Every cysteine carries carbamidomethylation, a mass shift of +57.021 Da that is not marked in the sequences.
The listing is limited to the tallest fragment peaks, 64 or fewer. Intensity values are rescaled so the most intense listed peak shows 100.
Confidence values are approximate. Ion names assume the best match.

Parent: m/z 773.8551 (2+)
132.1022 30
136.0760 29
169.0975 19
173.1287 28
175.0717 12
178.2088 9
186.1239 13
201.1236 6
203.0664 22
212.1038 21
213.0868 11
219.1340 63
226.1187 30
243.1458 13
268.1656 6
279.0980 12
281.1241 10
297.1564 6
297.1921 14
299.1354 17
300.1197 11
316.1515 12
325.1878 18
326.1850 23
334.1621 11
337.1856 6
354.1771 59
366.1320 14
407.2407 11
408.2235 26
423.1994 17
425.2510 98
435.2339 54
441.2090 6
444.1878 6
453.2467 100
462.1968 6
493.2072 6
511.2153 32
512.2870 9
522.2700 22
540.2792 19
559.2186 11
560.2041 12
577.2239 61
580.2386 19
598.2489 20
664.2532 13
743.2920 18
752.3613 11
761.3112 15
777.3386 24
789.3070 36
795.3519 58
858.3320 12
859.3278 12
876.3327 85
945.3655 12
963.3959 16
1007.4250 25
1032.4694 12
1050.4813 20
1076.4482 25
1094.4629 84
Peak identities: y1 +I at 132.1022, y2 +S at 219.1340, y3 +D at 334.1621, y7 at 795.3519, y9 +PD at 1007.4250, y10 +S at 1094.4629, b5 at 354.1771, b6 +V at 453.2467, b7 +S at 540.2792, b9 +PD at 752.3613, b12 +PNS at 1050.4813, y2-18 at 201.1236, y3-18 at 316.1515, y7-18 at 777.3386, y10-18 at 1076.4482, b6-18 at 435.2339, b7-18 at 522.2700, b12-18 at 1032.4694, a5 at 326.1850, a6 at 425.2510, int PA at 169.0975, int DS-28 at 175.0717, int DS at 203.0664, int PN at 212.1038, int PD at 213.0868, int AGP at 226.1187, int PAV at 268.1656, int YD at 279.0980, int PNS-18 at 281.1241, int AGPA at 297.1564, int PNS at 299.1354, int SPD at 300.1197, int GPAV at 325.1878, int SYD at 366.1320, int PNSY at 462.1968, int PDPNS at 511.2153, int PNSYD at 577.2239, int PNSYDS at 664.2532, imm(Y) at 136.0760
Match: GAGPAVSPDPNSYDSI (confidence 99%)
Calculated monoisotopic mass: 1545.6947 Da; Error: +0.6 ppm; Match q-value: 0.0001; Precursor neutral mass: 1545.696 Da; Residues the ladder does not order: G1-A5, P8-D9, P10-S12

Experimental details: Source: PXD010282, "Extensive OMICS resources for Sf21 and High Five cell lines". The study covers Spodoptera frugiperda and Trichoplusia ni. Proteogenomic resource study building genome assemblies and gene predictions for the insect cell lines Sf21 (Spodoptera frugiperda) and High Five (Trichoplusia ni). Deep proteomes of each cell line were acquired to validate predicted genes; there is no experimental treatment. enzyme=trypsin. Fragment peaks have been charge-reduced to 1+ wherever their charge could be determined.